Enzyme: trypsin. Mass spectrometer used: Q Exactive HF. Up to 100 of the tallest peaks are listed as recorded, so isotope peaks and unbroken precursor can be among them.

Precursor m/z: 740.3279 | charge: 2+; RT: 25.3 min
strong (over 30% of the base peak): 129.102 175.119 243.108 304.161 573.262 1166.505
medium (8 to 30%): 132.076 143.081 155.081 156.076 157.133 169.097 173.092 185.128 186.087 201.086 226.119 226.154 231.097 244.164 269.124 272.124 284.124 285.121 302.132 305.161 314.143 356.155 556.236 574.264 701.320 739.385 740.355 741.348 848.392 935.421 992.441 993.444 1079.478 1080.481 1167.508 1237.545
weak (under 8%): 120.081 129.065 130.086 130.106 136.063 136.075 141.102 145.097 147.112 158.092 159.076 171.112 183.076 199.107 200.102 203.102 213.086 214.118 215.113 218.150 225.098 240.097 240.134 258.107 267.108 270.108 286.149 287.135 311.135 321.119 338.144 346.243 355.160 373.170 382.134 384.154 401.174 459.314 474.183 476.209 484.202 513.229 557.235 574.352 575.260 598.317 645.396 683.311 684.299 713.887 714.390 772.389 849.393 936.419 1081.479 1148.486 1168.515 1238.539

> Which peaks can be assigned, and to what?
175.119 = y1, 304.161 = y2, 476.209 = y4, 573.262 = y5, 701.320 = y6, 848.392 = y7, 935.421 = y8, 992.441 = y9, 1079.478 = y10, 1166.505 = y11, 1237.545 = y12, 683.311 = y13²⁺, 243.108 = b3, 314.143 = b4, 401.174 = b5, 158.092 = y1-NH3, 286.149 = y2-H2O, 287.135 = y2-NH3, 556.236 = y5-NH3, 684.299 = y6-NH3, 1148.486 = y11-H2O, 225.098 = b3-H2O, 384.154 = b5-NH3, 215.113 = a3, 155.081 = internal PG, 159.076 = internal AS, 186.087 = internal GQ, 200.102 = internal QA, 226.119 = internal QP, 270.108 = internal PGD, 120.081 = imm(F), 305.161 = y2 iso1, 557.235 = y5-NH3 iso1, 574.264 = y5 iso1, 849.393 = y7 iso1, 936.419 = y8 iso1, 993.444 = y9 iso1, 1080.481 = y10 iso1, 1081.479 = y10 iso2, 1167.508 = y11 iso1, 1168.515 = y11 iso2, 1238.539 = y12 iso1

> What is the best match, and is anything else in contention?
GGQASSGSFQPGDER, probability 99%

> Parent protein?
Conidiation-specific protein 10 (IFM46972_09294, A0A8H3PGZ6, Aspergillus udagawae), residues 58 to 72; the same sequence is also encoded elsewhere (other genes: 2).